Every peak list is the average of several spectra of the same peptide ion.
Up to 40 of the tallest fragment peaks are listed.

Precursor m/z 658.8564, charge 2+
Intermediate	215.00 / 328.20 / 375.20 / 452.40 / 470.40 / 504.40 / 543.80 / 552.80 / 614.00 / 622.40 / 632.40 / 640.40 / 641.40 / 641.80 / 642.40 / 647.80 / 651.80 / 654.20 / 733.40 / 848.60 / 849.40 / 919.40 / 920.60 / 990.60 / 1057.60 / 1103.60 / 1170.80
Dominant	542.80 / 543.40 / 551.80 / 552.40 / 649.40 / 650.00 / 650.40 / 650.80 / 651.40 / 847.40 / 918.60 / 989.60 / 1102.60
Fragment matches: 375.20: y3 +DLK, 504.40: y4 +E, 632.40: y5 +Q, 733.40: y6 +T, 847.40: y7 +N, 918.60: y8 +A, 989.60: y9 +A, 1102.60: y10 +L, 551.80: y10++, 328.20: b3 +TIL, 470.40: b5 +AA, 1057.60: b10, 1170.80: b11 +L, 452.40: b5-H2O, 650.00: precursor-H2O++, 848.60: y7 13C, 919.40: y8 13C, 990.60: y9 13C, 1103.60: y10 13C
Ranked matches:
1) TILAANTQEDLK [99%]
Mods: none | Formula: C56H97N15O21 | Calculated monoisotopic mass: 1315.6983 Da | Bonds covered: 10 of 11

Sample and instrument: Derived from Danio rerio. The fragments were produced by CID. Fragment m/z values are accurate only to about 0.5.